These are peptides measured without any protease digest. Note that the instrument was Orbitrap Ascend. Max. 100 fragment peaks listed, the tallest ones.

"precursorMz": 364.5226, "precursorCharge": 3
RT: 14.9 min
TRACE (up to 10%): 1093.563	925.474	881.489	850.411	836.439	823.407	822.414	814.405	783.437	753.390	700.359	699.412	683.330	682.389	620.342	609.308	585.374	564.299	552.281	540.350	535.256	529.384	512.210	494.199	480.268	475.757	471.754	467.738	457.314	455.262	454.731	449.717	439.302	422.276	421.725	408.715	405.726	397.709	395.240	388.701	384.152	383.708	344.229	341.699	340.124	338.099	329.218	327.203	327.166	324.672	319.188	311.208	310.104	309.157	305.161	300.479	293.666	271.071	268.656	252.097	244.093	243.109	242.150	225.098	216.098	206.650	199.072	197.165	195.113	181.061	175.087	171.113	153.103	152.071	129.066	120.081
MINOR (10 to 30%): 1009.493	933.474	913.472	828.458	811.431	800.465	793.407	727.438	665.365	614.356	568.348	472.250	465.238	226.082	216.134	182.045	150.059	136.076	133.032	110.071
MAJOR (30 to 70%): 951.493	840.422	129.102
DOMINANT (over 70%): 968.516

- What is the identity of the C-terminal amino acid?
  Methionine, written M.

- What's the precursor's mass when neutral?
  1090.546 Da, calculated as (m/z − 1.00728) × 3.

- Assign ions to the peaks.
  150.059 -> y1, 216.134 -> b2, 344.229 -> b3, 457.314 -> b4, 585.374 -> b5, 699.412 -> b6, 828.458 -> b7, 471.754 -> b8(2+), 327.203 -> b3-17, 439.302 -> b4-18, 568.348 -> b5-17, 682.389 -> b6-17, 341.699 -> b6-17(2+), 811.431 -> b7-17, 405.726 -> b7-18(2+), 925.474 -> b8-17, 800.465 -> a7

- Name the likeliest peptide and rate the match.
  * KSKIQNENM (prob. 0.99)

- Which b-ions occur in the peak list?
  b2, b3, b4, b5, b6, b7 and b8.

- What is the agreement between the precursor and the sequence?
  The mass error is +1.7 ppm, as the calculated m/z is 364.5220.

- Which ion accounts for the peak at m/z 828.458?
  Ion: b7. m/z: 828.458. Corresponds to the first 7 residues (KSKIQNE), charge 1+.